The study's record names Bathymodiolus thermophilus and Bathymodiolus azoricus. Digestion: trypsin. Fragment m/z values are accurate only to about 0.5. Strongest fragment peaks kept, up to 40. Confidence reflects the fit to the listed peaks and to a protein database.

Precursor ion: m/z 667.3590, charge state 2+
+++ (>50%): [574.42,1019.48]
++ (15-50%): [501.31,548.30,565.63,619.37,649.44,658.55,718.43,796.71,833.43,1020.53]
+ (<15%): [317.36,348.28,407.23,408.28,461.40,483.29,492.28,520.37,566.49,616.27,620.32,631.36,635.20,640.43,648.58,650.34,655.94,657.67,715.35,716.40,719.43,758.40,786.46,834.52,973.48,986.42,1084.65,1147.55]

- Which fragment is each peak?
  348.28 y3, 461.40 y4, 483.29 b4-H2O, 501.31 b4, 548.30 y5, 574.42 y10^2, 616.27 b5, 619.37 y6, 620.32 y6 isotope, 658.55 parent-H2O^2, 715.35 b6, 718.43 y7, 719.43 y7 isotope, 758.40 a7, 786.46 b7, 833.43 y8, 834.52 y8 isotope, 986.42 b9, 1019.48 y9, 1020.53 y9 isotope, 1147.55 y10

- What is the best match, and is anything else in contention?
  - SVKWDVASISNK 99%

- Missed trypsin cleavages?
  1, C-terminal to K3.